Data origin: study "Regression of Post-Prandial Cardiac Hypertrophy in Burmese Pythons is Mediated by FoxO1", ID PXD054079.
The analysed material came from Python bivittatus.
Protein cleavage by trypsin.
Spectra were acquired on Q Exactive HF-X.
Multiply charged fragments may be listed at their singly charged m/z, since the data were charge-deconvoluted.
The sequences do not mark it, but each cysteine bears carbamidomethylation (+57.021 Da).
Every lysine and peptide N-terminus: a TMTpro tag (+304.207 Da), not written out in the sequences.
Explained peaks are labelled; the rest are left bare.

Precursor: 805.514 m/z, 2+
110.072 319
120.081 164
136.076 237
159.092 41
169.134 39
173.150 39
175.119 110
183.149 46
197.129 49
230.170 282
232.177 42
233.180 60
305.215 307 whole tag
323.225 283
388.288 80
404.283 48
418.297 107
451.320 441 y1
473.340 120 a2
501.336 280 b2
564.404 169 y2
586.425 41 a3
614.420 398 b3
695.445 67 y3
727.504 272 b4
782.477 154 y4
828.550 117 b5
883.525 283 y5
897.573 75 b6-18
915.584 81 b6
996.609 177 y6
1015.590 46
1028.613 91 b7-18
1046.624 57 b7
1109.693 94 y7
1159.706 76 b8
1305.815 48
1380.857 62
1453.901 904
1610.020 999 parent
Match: PVLITSMLK
Estimated probability: 0.99
Formula: C62[13C]14H134N12[15N]4O18S; Intensity explained: 59%; Bonds covered: 7 of 8; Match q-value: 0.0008; From protein: Titin (TTN, A0A9F5I8Y1); Measured neutral mass: 1609.013 Da; Order taken from the database: P1-V2